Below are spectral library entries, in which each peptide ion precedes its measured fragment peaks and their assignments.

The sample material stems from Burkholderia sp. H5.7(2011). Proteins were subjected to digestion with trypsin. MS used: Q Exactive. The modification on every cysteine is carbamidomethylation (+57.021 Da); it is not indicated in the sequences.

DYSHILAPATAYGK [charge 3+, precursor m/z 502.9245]
110.071,48 [immonium H]
120.081,100
129.102,83 [y1-H2O]
130.086,8 [y1-NH3]
136.076,45 [immonium Y]
141.102,30 [int(AP-CO)]
147.113,30 [y1]
169.097,25 [int(AP)]
173.056,8
173.092,11 [int(AT)]
175.119,23
187.107,9 [y2-NH3]
187.144,11
191.119,7
197.104,7 [int(SH-CO)]
201.123,63
204.134,47 [y2]
210.026,10
219.150,22
225.098,21 [int(SH)]
226.119,10
226.156,10
229.119,7
247.144,8
251.102,46 [a2]
252.135,8
270.144,12 [y5++]
299.062,7
303.681,29
308.641,7 [b5++]
323.170,8
338.181,11 [int(SHI)]
341.183,9 [int(APAT)]
345.185,20 [y7-H2O++]
351.184,27
354.189,68 [y7++]
367.196,49 [y3]
401.214,21
438.234,25 [y4]
440.260,10
475.190,9
476.250,12
485.175,10 [b4-H2O]
494.244,6
501.242,6 [int(YSHI)]
539.280,61 [y5]
561.269,7 [int(PATAYG)]
588.281,28 [a5]
592.311,11 [y6-H2O]
610.321,53 [y6]
616.269,72 [b5]
689.362,7 [y7-H2O]
690.370,7
707.376,53 [y7]
729.355,38 [b6]
764.391,9
800.397,43 [b7]
Posterior probability: 99%

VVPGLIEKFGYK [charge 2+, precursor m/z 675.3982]
101.072,2
110.072,3
120.081,5 [immonium F]
127.087,4 [int(PG-CO)]
129.103,14 [y1-H2O]
130.087,5 [y1-NH3]
136.076,6 [immonium Y]
143.118,3 [int(GL-CO)]
147.113,9 [y1]
155.082,23 [int(PG)]
157.097,2
171.114,2 [int(GL)]
171.149,35 [a2]
173.129,2
175.119,5
185.165,3
197.129,2 [int(VP)]
199.145,12 [b2]
199.179,3
201.123,2
213.160,2
215.139,3 [int(IE-CO)]
228.135,2
240.135,1
240.170,2
243.135,2 [int(IE)]
268.166,23 [int(PGL)]
310.176,2 [y2]
353.255,7
367.195,4 [y3]
381.251,6 [int(PGLI)]
489.280,1
499.291,5 [y8++]
510.293,4 [int(PGLIE)]
514.267,7 [y4]
527.801,8 [y9++]
562.805,2
567.321,4 [y10-H2O++]
567.822,4 [y10-H2O++ isotope]
576.328,100 [y10++]
625.860,2 [y11++]
626.360,2 [y11++ isotope]
638.390,4 [int(PGLIEK)]
642.363,9 [y5]
643.378,3
715.406,2
738.382,1
753.392,2 [y6-H2O]
767.449,3
768.443,2
771.407,17 [y6]
785.459,3
842.480,3
843.480,4
866.453,2
884.490,19 [y7]
977.539,2
997.574,7 [y8]
1005.544,5
1023.552,2
1043.582,2
1054.595,16 [y9]
1056.587,2
1151.650,26 [y10]
Posterior probability: 99%

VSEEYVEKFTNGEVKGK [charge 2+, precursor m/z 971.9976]
204.134,6 [y2]
267.110,2
303.689,2
317.218,6
332.229,7 [y3]
340.160,5
346.122,4
416.287,7
440.216,3
445.193,5 [b4]
455.295,3
466.302,2
467.226,2
509.186,2
517.333,9
523.247,4
537.338,2
539.321,2
556.343,2
580.259,4 [a5]
594.395,3
608.254,5 [b5]
612.403,5
620.374,5
637.397,5
683.443,6
688.430,3
691.409,5
694.374,2
707.319,4 [b6]
708.438,5
709.424,4
726.446,7
749.897,2 [y13++]
782.510,9
790.482,2
801.515,4
807.507,5
825.515,5
832.449,2 [y8]
840.486,25
882.453,5
918.977,5
919.489,6
922.452,4 [y16++]
928.619,100
941.526,10
942.516,5
954.607,18
962.977,5 [precursor-H2O++]
963.474,6 [precursor-NH3++]
979.521,7 [y9]
997.486,6
1040.585,4
1107.626,7 [y10]
1111.524,2 [b9]
1226.659,10
1236.666,9 [y11]
1237.650,4
1297.710,6
1335.708,5 [y12]
1497.797,4
1498.823,7
1611.735,4 [b14]
Posterior probability: 99%

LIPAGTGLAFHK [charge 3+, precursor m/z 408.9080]
86.097,100 [immonium L/I]
110.071,15 [immonium H]
120.081,6 [immonium F]
129.102,9 [y1-H2O]
130.086,5 [y1-NH3]
134.993,2
136.076,2
141.102,31 [int(PA-CO)]
145.096,3
147.112,7 [y1]
156.077,2
159.075,2 [int(GT)]
168.101,3
169.097,20 [int(PA)]
175.118,3
194.029,2
199.180,64 [a2]
212.039,2
226.118,6 [int(PAG)]
227.175,11 [b2]
251.641,2 [y4++]
252.502,2
254.864,1
266.161,7 [y2-H2O]
284.170,18 [y2]
285.133,6 [int(FH)]
303.509,3
303.679,5
309.156,2
327.165,2 [int(PAGT)]
333.520,7 [y10+++]
366.175,9
384.186,6 [int(PAGTG)]
387.218,2 [y7++]
431.240,11 [y3]
451.248,2 [y9++]
469.279,2
479.256,2
490.768,3 [y10-H2O++]
497.273,5 [int(PAGTGL)]
498.284,2
499.773,19 [y10++]
502.273,12 [y4]
615.360,2 [y5]
644.390,2
672.379,7 [y6]
684.341,5
773.423,3 [y7]
812.427,2
830.445,22 [y8]
870.451,2
883.484,2 [y9-H2O]
901.486,19 [y9]
Posterior probability: 99%